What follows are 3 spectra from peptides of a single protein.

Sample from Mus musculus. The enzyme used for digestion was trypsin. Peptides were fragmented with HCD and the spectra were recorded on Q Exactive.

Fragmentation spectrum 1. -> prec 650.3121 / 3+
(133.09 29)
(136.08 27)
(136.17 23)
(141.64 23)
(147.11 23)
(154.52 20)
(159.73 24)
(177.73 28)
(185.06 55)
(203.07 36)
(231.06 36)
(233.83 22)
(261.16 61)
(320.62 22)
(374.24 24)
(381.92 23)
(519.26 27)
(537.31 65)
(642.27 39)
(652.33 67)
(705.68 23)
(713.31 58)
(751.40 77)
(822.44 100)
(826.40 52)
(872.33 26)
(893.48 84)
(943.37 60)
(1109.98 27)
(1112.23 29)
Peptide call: DDPDTEQAALAAVDYINK, confident, 99%
Fragment ions:
(133.09 29) = unassigned
(136.08 27) = Y immonium
(136.17 23) = unassigned
(141.64 23) = unassigned
(147.11 23) = y1
(154.52 20) = unassigned
(159.73 24) = unassigned
(177.73 28) = unassigned
(185.06 55) = unassigned
(203.07 36) = a2
(231.06 36) = b2
(233.83 22) = unassigned
(261.16 61) = y2
(320.62 22) = unassigned
(374.24 24) = y3
(381.92 23) = unassigned
(519.26 27) = unassigned
(537.31 65) = y4
(642.27 39) = int PDTEQA
(652.33 67) = y5
(705.68 23) = unassigned
(713.31 58) = unassigned
(751.40 77) = y6
(822.44 100) = y7
(826.40 52) = unassigned
(872.33 26) = b8
(893.48 84) = y8
(943.37 60) = b9
(1109.98 27) = unassigned
(1112.23 29) = unassigned

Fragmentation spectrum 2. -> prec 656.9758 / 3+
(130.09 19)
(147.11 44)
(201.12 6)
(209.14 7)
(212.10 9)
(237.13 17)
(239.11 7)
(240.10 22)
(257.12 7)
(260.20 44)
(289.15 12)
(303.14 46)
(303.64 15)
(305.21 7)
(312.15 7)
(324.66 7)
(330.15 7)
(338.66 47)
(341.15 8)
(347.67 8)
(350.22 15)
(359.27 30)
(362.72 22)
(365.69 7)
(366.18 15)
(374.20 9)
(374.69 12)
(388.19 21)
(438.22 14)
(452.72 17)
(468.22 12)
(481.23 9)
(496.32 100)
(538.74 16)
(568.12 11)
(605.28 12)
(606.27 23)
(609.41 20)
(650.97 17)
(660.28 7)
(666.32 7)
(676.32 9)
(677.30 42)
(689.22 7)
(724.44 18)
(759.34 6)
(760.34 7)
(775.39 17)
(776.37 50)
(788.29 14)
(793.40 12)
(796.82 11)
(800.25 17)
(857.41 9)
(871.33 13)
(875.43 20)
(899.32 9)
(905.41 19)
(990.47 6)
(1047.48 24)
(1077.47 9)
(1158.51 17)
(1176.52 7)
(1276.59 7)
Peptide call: QQTQHAVEGDC(triox)DIHVLK, probable, 90%
Fragment ions:
(130.09 19) = y1-NH3
(147.11 44) = y1
(201.12 6) = unassigned
(209.14 7) = int HV-CO
(212.10 9) = unassigned
(237.13 17) = int HV
(239.11 7) = b2-H2O
(240.10 22) = b2-NH3
(257.12 7) = b2
(260.20 44) = y2
(289.15 12) = unassigned
(303.14 46) = b5-H2O++
(303.64 15) = b5-NH3++
(305.21 7) = y5++
(312.15 7) = b5++
(324.66 7) = unassigned
(330.15 7) = unassigned
(338.66 47) = b6-H2O++
(341.15 8) = b3-NH3
(347.67 8) = b6++
(350.22 15) = int IHV
(359.27 30) = y3
(362.72 22) = y6++
(365.69 7) = unassigned
(366.18 15) = unassigned
(374.20 9) = unassigned
(374.69 12) = unassigned
(388.19 21) = b7-H2O++
(438.22 14) = y7++
(452.72 17) = b8-H2O++
(468.22 12) = b4-H2O
(481.23 9) = b9-H2O++
(496.32 100) = y4
(538.74 16) = b10-H2O++
(568.12 11) = unassigned
(605.28 12) = b5-H2O
(606.27 23) = b5-NH3
(609.41 20) = y5
(650.97 17) = precursor-H2O+++
(660.28 7) = unassigned
(666.32 7) = unassigned
(676.32 9) = b6-H2O
(677.30 42) = b6-NH3
(689.22 7) = unassigned
(724.44 18) = y6
(759.34 6) = unassigned
(760.34 7) = unassigned
(775.39 17) = b7-H2O
(776.37 50) = b7-NH3
(788.29 14) = unassigned
(793.40 12) = b7
(796.82 11) = b14-H2O++
(800.25 17) = unassigned
(857.41 9) = unassigned
(871.33 13) = unassigned
(875.43 20) = y7
(899.32 9) = unassigned
(905.41 19) = b8-NH3
(990.47 6) = y8
(1047.48 24) = y9
(1077.47 9) = b10-NH3
(1158.51 17) = y10-H2O
(1176.52 7) = y10
(1276.59 7) = unassigned

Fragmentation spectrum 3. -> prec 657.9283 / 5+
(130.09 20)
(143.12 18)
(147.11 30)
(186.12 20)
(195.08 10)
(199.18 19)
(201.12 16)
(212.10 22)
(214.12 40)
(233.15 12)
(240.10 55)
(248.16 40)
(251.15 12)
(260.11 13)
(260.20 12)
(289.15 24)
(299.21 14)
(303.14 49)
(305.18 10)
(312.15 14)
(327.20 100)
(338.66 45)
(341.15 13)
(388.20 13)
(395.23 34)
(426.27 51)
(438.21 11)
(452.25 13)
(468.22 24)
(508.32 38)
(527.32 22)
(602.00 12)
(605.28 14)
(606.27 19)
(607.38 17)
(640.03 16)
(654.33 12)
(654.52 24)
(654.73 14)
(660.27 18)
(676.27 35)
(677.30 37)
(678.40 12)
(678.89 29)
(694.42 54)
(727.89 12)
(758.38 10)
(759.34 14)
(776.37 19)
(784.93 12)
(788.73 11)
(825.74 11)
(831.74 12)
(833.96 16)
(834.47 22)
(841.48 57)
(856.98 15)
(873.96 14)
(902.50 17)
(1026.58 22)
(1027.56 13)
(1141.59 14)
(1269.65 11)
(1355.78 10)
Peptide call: QQTQHAVEGDC(cam)DIHVLK(cam)QDGQFSVLFTK, probable, 85%
Fragment ions:
(130.09 20) = y1-NH3
(143.12 18) = unassigned
(147.11 30) = y1
(186.12 20) = unassigned
(195.08 10) = unassigned
(199.18 19) = unassigned
(201.12 16) = unassigned
(212.10 22) = unassigned
(214.12 40) = unassigned
(233.15 12) = unassigned
(240.10 55) = b2-NH3
(248.16 40) = y2
(251.15 12) = int IH
(260.11 13) = unassigned
(260.20 12) = unassigned
(289.15 24) = unassigned
(299.21 14) = int LK(cam)
(303.14 49) = b5-H2O++
(305.18 10) = unassigned
(312.15 14) = b5++
(327.20 100) = unassigned
(338.66 45) = b6-H2O++
(341.15 13) = b3-NH3
(388.20 13) = b7-H2O++
(395.23 34) = y3
(426.27 51) = unassigned
(438.21 11) = int TQHA
(452.25 13) = unassigned
(468.22 24) = b4-H2O
(508.32 38) = y4
(527.32 22) = unassigned
(602.00 12) = y15+++
(605.28 14) = b5-H2O
(606.27 19) = b5-NH3
(607.38 17) = y5
(640.03 16) = unassigned
(654.33 12) = precursor-H2O^5
(654.52 24) = precursor-NH3^5
(654.73 14) = precursor-NH3^5 isotope
(660.27 18) = unassigned
(676.27 35) = b12-H2O++
(677.30 37) = b6-NH3
(678.40 12) = unassigned
(678.89 29) = unassigned
(694.42 54) = y6
(727.89 12) = y12++
(758.38 10) = unassigned
(759.34 14) = unassigned
(776.37 19) = b7-NH3
(784.93 12) = unassigned
(788.73 11) = y20+++
(825.74 11) = unassigned
(831.74 12) = y21+++
(833.96 16) = y14++
(834.47 22) = y14++ isotope
(841.48 57) = y7
(856.98 15) = unassigned
(873.96 14) = unassigned
(902.50 17) = y15++
(1026.58 22) = unassigned
(1027.56 13) = unassigned
(1141.59 14) = y10
(1269.65 11) = y11
(1355.78 10) = unassigned

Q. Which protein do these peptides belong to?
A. Alpha-2-HS-glycoprotein (AHSG, P12763, Bos taurus).

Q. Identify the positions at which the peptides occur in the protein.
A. DDPDTEQAALAAVDYINK (33-50), QQTQHAVEGDCDIHVLK (104-120), QQTQHAVEGDCDIHVLKQDGQFSVLFTK (104-131).

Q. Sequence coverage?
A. The sequence coverage is 46 of 359 residues, equal to 13%.